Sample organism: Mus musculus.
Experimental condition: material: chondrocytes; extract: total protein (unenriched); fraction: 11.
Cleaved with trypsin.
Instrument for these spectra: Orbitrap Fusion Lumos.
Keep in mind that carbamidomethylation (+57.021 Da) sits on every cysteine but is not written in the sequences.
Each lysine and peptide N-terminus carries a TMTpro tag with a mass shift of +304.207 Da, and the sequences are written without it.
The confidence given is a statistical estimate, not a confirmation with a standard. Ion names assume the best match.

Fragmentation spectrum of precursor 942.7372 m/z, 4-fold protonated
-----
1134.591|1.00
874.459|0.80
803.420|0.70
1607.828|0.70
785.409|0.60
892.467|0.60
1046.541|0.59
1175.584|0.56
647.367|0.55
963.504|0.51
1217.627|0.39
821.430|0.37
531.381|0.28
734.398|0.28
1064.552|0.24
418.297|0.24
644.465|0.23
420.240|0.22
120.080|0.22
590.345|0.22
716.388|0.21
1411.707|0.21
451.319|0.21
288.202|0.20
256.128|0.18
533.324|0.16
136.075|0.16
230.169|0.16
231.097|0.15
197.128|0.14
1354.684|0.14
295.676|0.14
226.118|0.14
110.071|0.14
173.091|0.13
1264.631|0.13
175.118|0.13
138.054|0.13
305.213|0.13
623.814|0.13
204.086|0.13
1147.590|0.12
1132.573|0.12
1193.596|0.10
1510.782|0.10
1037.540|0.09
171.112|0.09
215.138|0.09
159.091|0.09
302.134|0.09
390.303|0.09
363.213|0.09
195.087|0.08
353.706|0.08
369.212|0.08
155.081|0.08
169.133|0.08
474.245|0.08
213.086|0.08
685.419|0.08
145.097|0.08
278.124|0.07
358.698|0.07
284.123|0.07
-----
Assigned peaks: 175.118 [y1 +R] | 288.202 [y2 +I] | 1037.540 [y8] | 1134.591 [y9 +P] | 420.240 [b1 +D] | 533.324 [b2 +L] | 590.345 [b3 +G] | 647.367 [b4 +G] | 734.398 [b5 +S] | 821.430 [b6 +S] | 892.467 [b7 +A] | 963.504 [b8 +A] | 1064.552 [b9 +T] | 1193.596 [b10 +E] | 1264.631 [b11 +A] | 1217.627 [y10-CH4SO] | 1354.684 [y11-CH4SO] | 1411.707 [y12-CH4SO] | 1510.782 [y13-CH4SO] | 1607.828 [y14-CH4SO] | 716.388 [b5-H2O] | 803.420 [b6-H2O] | 874.459 [b7-H2O] | 1046.541 [b9-H2O] | 1175.584 [b10-H2O] | 145.097 [int AT-CO] | 155.081 [int AT-H2O] | 169.133 [int PV-CO] | 171.112 [int LG] | 173.091 [int AT] | 195.087 [int GH] | 197.128 [int PV] | 213.086 [int TE-H2O] | 215.138 [int LT] | 231.097 [int TE] | 284.123 [int ATE-H2O] | 302.134 [int ATE] | 110.071 [immonium H] | 136.075 [immonium Y] | 159.091 [immonium W] | 305.213 [whole tag]
Likeliest peptide: DLGGSSAATEAVAILTATYPVGHM[Oxidation]PYGWLTEIR, 0.90
Mods: oxidation on M24 | Elemental formula: C163[13C]7H264N40[15N]2O52S | Mass error: -0.1 ppm | Cleavages seen: 15 of 32 | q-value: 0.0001 | Observed mass: 3766.920 Da